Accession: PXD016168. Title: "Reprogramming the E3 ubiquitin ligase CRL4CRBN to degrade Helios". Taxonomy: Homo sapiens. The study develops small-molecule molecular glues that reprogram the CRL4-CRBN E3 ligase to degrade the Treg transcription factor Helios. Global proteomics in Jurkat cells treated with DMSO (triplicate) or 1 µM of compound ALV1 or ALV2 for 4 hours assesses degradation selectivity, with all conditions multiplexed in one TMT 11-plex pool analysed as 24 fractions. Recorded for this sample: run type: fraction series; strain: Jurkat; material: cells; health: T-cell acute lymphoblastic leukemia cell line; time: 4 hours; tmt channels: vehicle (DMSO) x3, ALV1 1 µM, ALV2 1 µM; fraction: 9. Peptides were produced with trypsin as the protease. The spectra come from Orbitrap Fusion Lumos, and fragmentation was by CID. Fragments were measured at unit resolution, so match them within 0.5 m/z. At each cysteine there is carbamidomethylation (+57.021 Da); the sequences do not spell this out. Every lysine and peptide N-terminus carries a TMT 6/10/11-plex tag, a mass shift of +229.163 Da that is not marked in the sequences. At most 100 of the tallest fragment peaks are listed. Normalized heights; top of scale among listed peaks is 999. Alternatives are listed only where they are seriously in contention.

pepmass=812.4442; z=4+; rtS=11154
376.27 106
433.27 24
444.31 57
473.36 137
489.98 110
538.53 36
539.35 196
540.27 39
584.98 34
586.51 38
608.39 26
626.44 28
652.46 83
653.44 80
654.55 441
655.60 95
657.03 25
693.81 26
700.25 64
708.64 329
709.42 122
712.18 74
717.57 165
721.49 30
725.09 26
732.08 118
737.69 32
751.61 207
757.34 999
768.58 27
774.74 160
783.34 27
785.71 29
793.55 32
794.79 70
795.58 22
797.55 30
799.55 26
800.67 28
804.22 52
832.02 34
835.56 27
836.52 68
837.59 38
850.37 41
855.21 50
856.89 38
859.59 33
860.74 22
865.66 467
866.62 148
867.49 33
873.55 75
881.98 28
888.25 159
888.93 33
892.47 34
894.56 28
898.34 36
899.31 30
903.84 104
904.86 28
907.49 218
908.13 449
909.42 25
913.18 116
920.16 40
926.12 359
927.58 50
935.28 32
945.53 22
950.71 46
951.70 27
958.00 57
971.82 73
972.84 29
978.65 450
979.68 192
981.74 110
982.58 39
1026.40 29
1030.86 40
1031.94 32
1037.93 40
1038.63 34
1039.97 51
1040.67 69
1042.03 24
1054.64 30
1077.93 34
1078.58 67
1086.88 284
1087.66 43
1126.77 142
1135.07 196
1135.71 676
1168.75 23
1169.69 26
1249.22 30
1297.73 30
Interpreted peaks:
376.27 → y1 +K
539.35 → y2 +Y
652.46 → y3 +L
1054.64 → y6 +QNC
1168.75 → y7 +N
717.57 → y9++ +QH
913.18 → y12++ +YLD
981.74 → y13++ +H
1086.88 → y15++ +PL
1135.07 → y16++ +P
757.34 → y16+++
444.31 → b2 +TL
654.55 → b4 +PL
751.61 → b5 +P
865.66 → b6 +N
978.65 → b7 +L
489.98 → b7++
907.49 → b14++
732.08 → b17+++ +QHN
774.74 → b18+++ or y10++
903.84 → b21+++ or y12-H2O++
540.27 → y2 iso1
655.60 → b4 iso1
866.62 → b6 iso1
979.68 → b7 iso1
Putative IDs:
  TLPLPNLPPLHYLDQHNQNCLYK, 0.99
Formula: C143[13C]8H234N36[15N]2O39S
Theoretical neutral mass: 3245.7425 Da
Error: +1.6 ppm
Matched intensity: 51%
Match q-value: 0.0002
Protein: 5-azacytidine-induced protein 2 (AZI2, Q9H6S1)
Location: 369-391
Measured neutral mass: 3245.748 Da